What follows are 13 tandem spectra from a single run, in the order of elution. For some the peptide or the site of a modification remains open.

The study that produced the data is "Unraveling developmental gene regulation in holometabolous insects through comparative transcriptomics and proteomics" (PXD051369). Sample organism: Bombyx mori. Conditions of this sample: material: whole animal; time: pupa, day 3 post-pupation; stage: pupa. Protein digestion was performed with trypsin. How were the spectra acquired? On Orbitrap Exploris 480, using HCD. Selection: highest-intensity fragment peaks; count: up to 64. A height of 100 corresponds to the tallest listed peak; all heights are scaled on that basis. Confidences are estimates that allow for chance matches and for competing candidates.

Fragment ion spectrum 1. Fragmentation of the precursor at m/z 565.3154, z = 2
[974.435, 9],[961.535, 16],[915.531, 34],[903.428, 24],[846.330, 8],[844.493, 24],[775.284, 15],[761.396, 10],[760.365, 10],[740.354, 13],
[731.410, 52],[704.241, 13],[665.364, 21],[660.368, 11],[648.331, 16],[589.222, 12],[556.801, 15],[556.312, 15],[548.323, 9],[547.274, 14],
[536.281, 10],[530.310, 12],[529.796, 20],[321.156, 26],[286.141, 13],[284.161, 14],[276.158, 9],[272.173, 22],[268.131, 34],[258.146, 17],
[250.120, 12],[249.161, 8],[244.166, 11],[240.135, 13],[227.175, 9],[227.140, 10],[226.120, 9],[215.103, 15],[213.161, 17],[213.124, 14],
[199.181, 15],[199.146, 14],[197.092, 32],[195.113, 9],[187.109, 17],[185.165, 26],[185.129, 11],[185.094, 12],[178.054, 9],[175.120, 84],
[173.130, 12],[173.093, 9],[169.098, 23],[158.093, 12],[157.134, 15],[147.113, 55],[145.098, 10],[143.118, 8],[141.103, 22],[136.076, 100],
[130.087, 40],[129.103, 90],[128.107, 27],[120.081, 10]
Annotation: y1 +K 147.11 | y6 660.37 | y7 +A 731.41 | y8 +I 844.49 | y9 +A 915.53 | b2 +[Acetyl]-AT 215.10 | b3 +A 286.14 | y1-H2O 129.10 | y1-NH3 130.09 | b2-H2O 197.09 | b3-H2O 268.13 | a2 187.11 | a3 258.15 | p-H2O²⁺ 556.31 | p-NH3²⁺ 556.80
Call: [Acetyl]-ATAIANAAEKK
Posterior probability: 45%
Next best: none close

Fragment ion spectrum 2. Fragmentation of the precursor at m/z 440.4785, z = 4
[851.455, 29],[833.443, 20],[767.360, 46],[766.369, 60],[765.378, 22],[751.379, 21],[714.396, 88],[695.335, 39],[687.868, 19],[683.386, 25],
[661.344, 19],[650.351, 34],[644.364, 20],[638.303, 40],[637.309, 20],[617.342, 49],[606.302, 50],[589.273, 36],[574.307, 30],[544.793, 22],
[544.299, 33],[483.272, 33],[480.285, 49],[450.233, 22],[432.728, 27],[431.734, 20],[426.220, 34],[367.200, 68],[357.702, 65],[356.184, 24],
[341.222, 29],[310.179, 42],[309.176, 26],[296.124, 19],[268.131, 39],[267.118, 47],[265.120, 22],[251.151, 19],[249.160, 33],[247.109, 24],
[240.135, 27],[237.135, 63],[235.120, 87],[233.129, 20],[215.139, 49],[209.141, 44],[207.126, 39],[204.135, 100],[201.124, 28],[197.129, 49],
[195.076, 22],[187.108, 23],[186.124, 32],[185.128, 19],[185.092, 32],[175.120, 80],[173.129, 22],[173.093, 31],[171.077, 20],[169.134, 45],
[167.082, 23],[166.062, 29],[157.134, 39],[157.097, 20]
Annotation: y2 +GK 204.14 | y3 +Y 367.20 | y4 +L 480.29 | y5 +H 617.34 | y5²⁺ 309.18 | y6 +P 714.40 | y6²⁺ 357.70 | y7 +H 851.46 | y9²⁺ +HV 544.30 | y12²⁺ +STV 687.87 | y2-H2O 186.12 | y2-NH3 187.11 | a2 173.09
Call: AETT[Dehydrated]STVHVHPHLYGK
Posterior probability: 35%
Next best: AET[Dehydrated]TSTVHVHPHLYGK, probability 30%; AE[Dehydrated]TTSTVHVHPHLYGK, probability 15%

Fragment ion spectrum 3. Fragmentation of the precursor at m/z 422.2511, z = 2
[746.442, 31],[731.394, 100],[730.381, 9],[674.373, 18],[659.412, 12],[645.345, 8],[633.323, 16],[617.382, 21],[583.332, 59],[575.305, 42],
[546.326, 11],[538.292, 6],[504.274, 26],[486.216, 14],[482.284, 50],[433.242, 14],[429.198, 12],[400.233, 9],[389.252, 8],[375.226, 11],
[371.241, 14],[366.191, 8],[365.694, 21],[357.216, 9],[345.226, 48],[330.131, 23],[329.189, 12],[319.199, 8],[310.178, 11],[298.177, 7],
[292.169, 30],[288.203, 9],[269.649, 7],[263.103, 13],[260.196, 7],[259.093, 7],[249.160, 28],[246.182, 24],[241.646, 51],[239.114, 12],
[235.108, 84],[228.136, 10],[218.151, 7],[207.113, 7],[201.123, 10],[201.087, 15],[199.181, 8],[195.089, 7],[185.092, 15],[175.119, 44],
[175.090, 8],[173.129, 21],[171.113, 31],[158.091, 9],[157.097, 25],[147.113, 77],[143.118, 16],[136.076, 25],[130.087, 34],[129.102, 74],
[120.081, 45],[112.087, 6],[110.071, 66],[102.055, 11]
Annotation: y1 +K 147.11 | y2 +A 218.15 | y3 +T 319.20 | y4 +N 433.24 | y5 +I 546.33 | y6 +L 659.41 | y7 +S 746.44 | b2 +PS 185.09 | b3 +L 298.18 | y1-H2O 129.10 | y1-NH3 130.09 | y2-NH3 201.12 | a2 157.10
Call: PSLINTAK
Posterior probability: 99%
Next best: none close
Molecular formula: C37H66N10O12 | Intensity explained: 22% | Source protein: T-complex protein 1 subunit alpha (101742382, A0A8R2AFN9) | Residues the ladder does not order: none

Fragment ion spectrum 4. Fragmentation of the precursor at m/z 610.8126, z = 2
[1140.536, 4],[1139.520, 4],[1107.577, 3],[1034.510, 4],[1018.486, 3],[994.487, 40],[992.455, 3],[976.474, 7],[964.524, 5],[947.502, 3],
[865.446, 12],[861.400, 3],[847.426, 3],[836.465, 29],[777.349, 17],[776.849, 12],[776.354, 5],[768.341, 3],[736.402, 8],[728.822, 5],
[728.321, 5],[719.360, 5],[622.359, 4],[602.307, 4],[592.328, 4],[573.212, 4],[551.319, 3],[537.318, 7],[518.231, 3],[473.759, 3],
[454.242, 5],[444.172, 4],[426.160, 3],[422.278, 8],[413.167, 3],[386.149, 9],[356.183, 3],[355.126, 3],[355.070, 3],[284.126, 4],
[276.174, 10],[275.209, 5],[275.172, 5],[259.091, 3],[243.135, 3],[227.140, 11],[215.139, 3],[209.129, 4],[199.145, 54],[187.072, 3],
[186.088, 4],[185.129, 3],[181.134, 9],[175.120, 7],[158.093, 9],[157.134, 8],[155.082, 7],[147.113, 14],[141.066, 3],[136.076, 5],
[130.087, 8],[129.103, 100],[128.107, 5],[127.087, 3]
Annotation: y1 +K 147.11 | y2 +K 275.21 | y3 +F 422.28 | y4 +E 551.32 | y5 +A 622.36 | y6 +N 736.40 | y7 +E 865.45 | y8 +E 994.49 | y9 +I 1107.58 | b2 +[Acetyl]-AI 227.14 | b3 +E 356.18 | y1-H2O 129.10 | y1-NH3 130.09 | y7-H2O 847.43 | y8-H2O 976.47 | b2-H2O 209.13 | a2 199.15 | p-NH3²⁺ 602.31 | EENA internal 444.17
Call: [Acetyl]-AIEENAEFKK
Posterior probability: 85%
Next best: none close
Molecular formula: C54H85N13O19 | Intensity explained: 54% | Source protein: Serine hydroxymethyltransferase (692975, Q2F5L3) | Residues the ladder does not order: none

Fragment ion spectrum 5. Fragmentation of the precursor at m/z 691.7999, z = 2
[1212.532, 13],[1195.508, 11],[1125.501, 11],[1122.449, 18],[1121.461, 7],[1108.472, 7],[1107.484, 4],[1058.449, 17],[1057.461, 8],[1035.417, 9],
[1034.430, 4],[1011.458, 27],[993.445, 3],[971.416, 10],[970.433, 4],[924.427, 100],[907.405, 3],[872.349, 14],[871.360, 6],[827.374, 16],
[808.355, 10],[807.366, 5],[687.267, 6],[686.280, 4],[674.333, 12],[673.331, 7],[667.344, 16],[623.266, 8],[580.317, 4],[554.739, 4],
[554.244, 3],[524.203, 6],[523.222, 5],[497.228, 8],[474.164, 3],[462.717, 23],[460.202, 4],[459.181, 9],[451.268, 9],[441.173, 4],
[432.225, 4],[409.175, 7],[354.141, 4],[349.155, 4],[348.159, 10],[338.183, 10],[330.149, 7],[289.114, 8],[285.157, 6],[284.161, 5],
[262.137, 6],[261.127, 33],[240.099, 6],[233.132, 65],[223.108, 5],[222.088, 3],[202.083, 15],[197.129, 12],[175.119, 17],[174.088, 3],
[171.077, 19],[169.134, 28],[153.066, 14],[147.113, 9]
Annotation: y1 +R 175.12 | y2 +Y 338.18 | y3 +I 451.27 | y5 +SE 667.34 | y6 +C[Carbamidomethyl] 827.37 | y7 +P 924.43 | y7²⁺ 462.72 | y8 +S 1011.46 | y9 +N 1125.50 | y10 +S 1212.53 | b2 +[Acetyl]-GA 171.08 | b5 +SNS 459.18 | y7-NH3 907.41 | y8-H2O 993.45 | y8-H2O²⁺ 497.23 | y9-H2O 1107.48 | y9-NH3 1108.47 | y9-NH3²⁺ 554.74 | y10-NH3 1195.51 | b2-H2O 153.07 | b3-H2O 240.10 | b4-H2O 354.14 | b5-H2O 441.17 | SN-CO internal 174.09 | SN internal 202.08 | SNS internal 289.11 | PC[Carbamidomethyl]SE internal 474.16
Call: [Acetyl]-GASNSPC[Carbamidomethyl]SEIYR
Posterior probability: 85%
Next best: none close
Molecular formula: C56H87N17O22S | Intensity explained: 49% | Source protein: Molting fluid carboxypeptidase A (MF-CPA, Q60F93) | Residues the ladder does not order: G1-A2, S8-E9

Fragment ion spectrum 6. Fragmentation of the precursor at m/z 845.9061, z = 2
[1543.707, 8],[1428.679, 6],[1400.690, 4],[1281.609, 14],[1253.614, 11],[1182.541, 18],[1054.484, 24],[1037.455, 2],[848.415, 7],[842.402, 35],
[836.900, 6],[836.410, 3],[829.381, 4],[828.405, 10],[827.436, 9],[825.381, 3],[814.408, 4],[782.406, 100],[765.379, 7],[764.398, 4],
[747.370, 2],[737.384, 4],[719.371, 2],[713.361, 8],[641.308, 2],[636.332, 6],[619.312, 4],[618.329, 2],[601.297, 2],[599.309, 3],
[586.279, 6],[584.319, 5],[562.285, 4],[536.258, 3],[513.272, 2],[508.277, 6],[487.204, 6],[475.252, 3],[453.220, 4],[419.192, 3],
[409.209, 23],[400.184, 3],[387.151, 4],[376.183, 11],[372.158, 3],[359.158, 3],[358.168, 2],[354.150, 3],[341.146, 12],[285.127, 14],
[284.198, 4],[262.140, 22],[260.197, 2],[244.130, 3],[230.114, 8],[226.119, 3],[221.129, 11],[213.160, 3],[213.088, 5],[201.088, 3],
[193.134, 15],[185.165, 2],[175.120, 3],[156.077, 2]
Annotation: y2 +DK 262.14 | y3 +F 409.21 | y4 +V 508.28 | y5 +Q 636.33 | y7 +PD 848.42 | b5 584.32 | b6 +E 713.36 | b7 +E 842.40 | b9 +PD 1054.48 | b10 +Q 1182.54 | b11 +V 1281.61 | b11²⁺ 641.31 | b12 +F 1428.68 | b13 +D 1543.71 | y2-H2O 244.13 | y5-H2O 618.33 | y5-NH3 619.31 | b7-NH3 825.38 | b9-NH3 1037.46 | a7 814.41 | a11 1253.61 | a12 1400.69 | p-H2O²⁺ 836.41 | p-NH3²⁺ 836.90 | PDQ internal 341.15
Call: RINAEEEPDQVFDK as its M+1 isotope
Posterior probability: 99%
Next best: none close
Molecular formula: C72H112N20O27 | Intensity explained: 46% | Source protein: UMP-CMP kinase (732890, Q1HQ94) | Residues the ladder does not order: R1-E5, P8-D9

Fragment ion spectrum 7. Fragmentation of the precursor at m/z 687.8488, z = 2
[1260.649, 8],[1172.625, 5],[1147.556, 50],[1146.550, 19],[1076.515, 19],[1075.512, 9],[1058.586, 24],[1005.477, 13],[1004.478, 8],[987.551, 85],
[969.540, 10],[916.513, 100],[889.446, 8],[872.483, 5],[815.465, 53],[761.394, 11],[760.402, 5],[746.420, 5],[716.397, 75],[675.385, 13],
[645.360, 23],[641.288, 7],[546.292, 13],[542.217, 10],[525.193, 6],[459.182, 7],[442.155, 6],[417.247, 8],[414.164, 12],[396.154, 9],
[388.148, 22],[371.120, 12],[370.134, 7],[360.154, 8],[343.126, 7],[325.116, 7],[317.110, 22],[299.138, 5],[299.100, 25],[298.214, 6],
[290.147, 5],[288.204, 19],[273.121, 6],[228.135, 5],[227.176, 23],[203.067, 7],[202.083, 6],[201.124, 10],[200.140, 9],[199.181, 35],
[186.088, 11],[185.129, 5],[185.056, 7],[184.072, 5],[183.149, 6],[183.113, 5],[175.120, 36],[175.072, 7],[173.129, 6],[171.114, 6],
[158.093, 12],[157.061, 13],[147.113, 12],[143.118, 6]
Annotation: y1 +R 175.12 | y2 +L 288.20 | y3 +E 417.25 | y4 +E 546.29 | y5 +V 645.36 | y6 +A 716.40 | y7 +V 815.47 | y8 +T 916.51 | y9 +A 987.55 | y10 +A 1058.59 | y12 +SN[Deamidated] 1260.65 | b2 +NS 202.08 | b3 +N[Deamidated] 317.11 | b4 +A 388.15 | b5 +A 459.18 | y1-NH3 158.09 | y9-H2O 969.54 | b2-H2O 184.07 | b2-NH3 185.06 | b3-H2O 299.10 | b4-H2O 370.13 | b4-NH3 371.12 | b5-NH3 442.16 | b7-H2O 641.29 | a4 360.15 | VA-CO internal 143.12 | VA internal 171.11 | TV-CO internal 173.13 | SN[Deamidated]-CO internal 175.07 | TV-H2O internal 183.11 | TV internal 201.12 | SN[Deamidated] internal 203.07
Call: NSN[Deamidated]AATVAVEELR
Posterior probability: 65%
Next best: N[Deamidated]SNAATVAVEELR, probability 35%
Source protein: Lamin Dm0 (101743323, A0A8R1WPW6)

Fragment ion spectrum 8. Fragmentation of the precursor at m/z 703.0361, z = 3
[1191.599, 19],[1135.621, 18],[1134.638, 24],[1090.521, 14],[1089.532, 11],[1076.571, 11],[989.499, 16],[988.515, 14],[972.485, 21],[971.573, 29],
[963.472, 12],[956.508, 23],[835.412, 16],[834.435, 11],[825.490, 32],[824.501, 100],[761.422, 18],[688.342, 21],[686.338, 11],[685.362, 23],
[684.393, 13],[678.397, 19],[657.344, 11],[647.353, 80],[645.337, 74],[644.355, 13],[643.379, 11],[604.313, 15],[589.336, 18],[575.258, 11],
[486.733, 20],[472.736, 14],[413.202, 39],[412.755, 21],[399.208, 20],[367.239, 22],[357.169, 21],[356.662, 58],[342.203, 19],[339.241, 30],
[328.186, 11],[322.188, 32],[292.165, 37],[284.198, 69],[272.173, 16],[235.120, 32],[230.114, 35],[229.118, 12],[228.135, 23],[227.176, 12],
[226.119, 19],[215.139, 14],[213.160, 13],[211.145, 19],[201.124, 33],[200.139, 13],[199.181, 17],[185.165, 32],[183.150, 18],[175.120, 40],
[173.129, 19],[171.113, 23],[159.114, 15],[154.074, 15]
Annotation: y7 824.50 | y7²⁺ 412.76 | y8 +F 971.57 | y9 +Y 1134.64 | b2 +HP 235.12 | b6²⁺ 356.66 | b7²⁺ +L 413.20 | b8 +F 972.49 | PPHQD internal 575.26 | PIRPVD internal 678.40 | PPHQDL internal 688.34
Call: HPPHQDLFYFPIRPVDK as its M+1 isotope
Posterior probability: 70%
Next best: none close

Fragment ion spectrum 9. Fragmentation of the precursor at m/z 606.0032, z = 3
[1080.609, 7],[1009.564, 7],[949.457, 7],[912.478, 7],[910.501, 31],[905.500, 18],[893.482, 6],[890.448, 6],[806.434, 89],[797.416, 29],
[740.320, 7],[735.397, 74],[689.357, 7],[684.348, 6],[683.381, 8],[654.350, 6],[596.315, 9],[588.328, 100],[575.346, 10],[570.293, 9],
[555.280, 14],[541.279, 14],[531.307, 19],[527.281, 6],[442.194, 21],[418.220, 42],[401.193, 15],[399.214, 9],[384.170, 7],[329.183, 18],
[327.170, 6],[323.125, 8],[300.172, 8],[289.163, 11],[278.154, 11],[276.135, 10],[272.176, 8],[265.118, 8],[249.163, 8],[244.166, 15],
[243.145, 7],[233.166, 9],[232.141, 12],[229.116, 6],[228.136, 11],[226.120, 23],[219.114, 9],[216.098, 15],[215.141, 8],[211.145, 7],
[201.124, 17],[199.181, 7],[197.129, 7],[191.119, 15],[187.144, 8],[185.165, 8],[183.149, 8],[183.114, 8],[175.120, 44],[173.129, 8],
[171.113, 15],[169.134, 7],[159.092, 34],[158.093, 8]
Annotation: y1 +R 175.12 | y2 +G 232.14 | y3 +W 418.22 | y4 +I 531.31 | y5 +G 588.33 | y6 +F 735.40 | y7 +A 806.43 | y8 +V 905.50 | b2 +LN 228.14 | b7 797.42 | b7²⁺ 399.21 | b8 +L 910.50 | b9 +V 1009.56 | b10 +A 1080.61 | y1-NH3 158.09 | y3-NH3 401.19 | b8-NH3 893.48 | VA internal 171.11 | AF-CO internal 191.12 | AF internal 219.11 | PQ internal 226.12 | NK internal 243.15 | IW-CO internal 272.18 | AFG internal 276.14 | IW internal 300.17 | PQT internal 327.17 | PQTD internal 442.19 | PQTDL internal 555.28 | PQTDLV internal 654.35 | immonium W 159.09
Call: LNKPQTDLVAFGIWGR as its M+1 isotope
Posterior probability: 99%
Next best: none close
Molecular formula: C84H131N23O22 | Intensity explained: 70% | Source protein: CN hydrolase domain-containing protein (A0A8R2AS38) | Residues the ladder does not order: L1-N2, K3-D7

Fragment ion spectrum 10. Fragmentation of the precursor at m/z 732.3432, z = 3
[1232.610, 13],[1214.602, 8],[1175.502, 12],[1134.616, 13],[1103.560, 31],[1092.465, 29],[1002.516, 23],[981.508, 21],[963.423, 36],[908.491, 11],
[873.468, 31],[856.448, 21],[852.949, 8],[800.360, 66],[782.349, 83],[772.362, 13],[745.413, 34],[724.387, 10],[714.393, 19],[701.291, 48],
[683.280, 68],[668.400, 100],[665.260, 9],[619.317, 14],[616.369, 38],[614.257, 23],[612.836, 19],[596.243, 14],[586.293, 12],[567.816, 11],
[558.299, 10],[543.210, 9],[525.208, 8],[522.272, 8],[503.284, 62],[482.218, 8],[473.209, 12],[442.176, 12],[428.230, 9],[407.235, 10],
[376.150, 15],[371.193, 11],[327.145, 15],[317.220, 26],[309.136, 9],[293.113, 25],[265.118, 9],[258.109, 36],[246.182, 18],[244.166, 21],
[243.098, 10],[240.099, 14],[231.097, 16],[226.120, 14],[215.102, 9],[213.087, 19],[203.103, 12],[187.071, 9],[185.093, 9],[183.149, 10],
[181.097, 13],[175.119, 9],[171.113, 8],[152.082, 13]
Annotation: y2 +VK 246.18 | y3 +A 317.22 | y5 +GE 503.28 | y6 +I 616.37 | y7 +E 745.41 | y8 +Q 873.47 | y9 +E 1002.52 | y10 +T 1103.56 | y11 +E 1232.61 | b2 +[Acetyl]-HF 327.15 | b3 +D 442.18 | b5 +TA 614.26 | b6 +S 701.29 | b7 +V 800.36 | b8 +Y 963.42 | b8²⁺ 482.22 | b9 +E 1092.47 | y8-NH3 856.45 | y8-H2O²⁺ 428.23 | y11-H2O 1214.60 | b2-H2O 309.14 | b4-H2O 525.21 | b5-H2O 596.24 | b6-H2O 683.28 | b7-H2O 782.35 | b8-H2O²⁺ 473.21 | b10-H2O 1175.50 | a1 152.08 | a7 772.36 | IG internal 171.11 | GE internal 187.07 | ET-CO internal 203.10 | ET-H2O internal 213.09 | ET internal 231.10 | EQ-H2O internal 240.10 | EQ internal 258.11 | YE-CO internal 265.12 | YE internal 293.11 | QEI internal 371.19
Call: [Acetyl]-HFDTASVYETEQEIGEAVK
Posterior probability: 80%
Next best: none close

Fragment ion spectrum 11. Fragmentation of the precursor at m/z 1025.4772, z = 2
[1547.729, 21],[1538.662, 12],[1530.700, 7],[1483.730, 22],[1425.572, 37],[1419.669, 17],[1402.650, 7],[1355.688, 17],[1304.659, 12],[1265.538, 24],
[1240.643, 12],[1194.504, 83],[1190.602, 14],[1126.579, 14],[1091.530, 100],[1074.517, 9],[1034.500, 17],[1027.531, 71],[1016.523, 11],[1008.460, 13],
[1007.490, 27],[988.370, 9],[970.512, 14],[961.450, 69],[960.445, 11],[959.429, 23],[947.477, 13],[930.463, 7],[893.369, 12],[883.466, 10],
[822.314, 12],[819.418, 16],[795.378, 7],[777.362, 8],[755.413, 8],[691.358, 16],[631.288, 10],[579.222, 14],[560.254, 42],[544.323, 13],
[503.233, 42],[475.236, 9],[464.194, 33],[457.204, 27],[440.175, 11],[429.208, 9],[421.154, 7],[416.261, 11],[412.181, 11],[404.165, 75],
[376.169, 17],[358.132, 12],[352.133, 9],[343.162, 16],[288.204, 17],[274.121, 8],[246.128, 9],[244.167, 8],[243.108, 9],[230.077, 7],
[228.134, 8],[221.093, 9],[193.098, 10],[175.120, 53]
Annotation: y1 +R 175.12 | y2 +I 288.20 | y3 +Q 416.26 | y4 +Q 544.32 | y5 +M[Oxidation] 691.36 | y6 +Q 819.42 | y7 +Q 947.48 | y8 +S 1034.50 | y9 +G 1091.53 | y10 +V 1190.60 | y12 +DN 1419.67 | y14 +GA 1547.73 | b3 +C[Pyro-carbamidomethyl]FI 404.17 | b4 +V 503.23 | b5 +G 560.25 | b6 +A 631.29 | b9 +DNV 959.43 | y6-CH4SO 755.41 | y8-CH4SO 970.51 | y9-CH4SO 1027.53 | y11-CH4SO 1240.64 | y12-NH3 1402.65 | y14-CH4SO 1483.73 | y14-NH3 1530.70 | a3 376.17 | a4 475.24 | VGA internal 228.13 | DN internal 230.08 | VGAD internal 343.16
Call: C[Pyro-carbamidomethyl]FIVGADNVGSQQM[Oxidation]QQIR
Posterior probability: 70%
Next best: none close

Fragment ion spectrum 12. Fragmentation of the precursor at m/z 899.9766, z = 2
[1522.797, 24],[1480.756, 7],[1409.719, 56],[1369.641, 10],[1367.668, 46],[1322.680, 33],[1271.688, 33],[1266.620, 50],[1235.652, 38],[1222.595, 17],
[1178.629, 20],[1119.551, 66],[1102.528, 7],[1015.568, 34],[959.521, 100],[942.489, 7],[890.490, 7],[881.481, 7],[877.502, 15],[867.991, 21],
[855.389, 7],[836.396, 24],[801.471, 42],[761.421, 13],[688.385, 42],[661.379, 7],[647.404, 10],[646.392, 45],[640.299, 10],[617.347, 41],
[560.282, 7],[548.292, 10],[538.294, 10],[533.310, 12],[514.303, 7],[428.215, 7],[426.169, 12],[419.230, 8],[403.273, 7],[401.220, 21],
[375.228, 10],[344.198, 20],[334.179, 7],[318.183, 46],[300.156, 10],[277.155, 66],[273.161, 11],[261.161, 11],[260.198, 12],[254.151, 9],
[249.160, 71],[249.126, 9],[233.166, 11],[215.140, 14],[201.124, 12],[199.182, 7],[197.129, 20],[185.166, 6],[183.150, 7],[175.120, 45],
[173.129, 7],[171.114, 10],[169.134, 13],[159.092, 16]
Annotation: y1 +R 175.12 | y5 617.35 | y6 +A 688.39 | y7 +I 801.47 | y9 +DV 1015.57 | y10 +Y 1178.63 | y11 +G 1235.65 | y12 +S 1322.68 | y13 +S 1409.72 | y14 +L 1522.80 | b2 +YL 277.16 | a2 249.16
Call: YLLSSGYDVIAPMLTR
Posterior probability: 99%
Next best: none close
Molecular formula: C82H131N19O24S | Intensity explained: 37% | Residues the ladder does not order: Y1-L2, D8-V9, P12-T15

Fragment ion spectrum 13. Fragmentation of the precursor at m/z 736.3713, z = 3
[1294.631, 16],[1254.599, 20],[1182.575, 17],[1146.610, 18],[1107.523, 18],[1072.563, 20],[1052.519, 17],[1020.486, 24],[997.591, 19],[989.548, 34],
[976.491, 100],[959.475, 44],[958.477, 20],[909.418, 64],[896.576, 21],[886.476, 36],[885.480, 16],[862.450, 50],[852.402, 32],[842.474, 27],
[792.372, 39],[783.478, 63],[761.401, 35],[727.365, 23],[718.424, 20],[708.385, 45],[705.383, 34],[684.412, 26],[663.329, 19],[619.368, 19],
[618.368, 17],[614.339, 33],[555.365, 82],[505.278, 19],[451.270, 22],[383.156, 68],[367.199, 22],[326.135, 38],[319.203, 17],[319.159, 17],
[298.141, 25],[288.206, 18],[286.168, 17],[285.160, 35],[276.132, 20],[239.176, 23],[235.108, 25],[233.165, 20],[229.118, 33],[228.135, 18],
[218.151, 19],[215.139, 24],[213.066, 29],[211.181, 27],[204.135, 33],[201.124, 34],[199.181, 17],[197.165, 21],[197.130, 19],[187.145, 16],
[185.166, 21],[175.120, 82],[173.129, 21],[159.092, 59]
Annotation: no assignments
Call: unassigned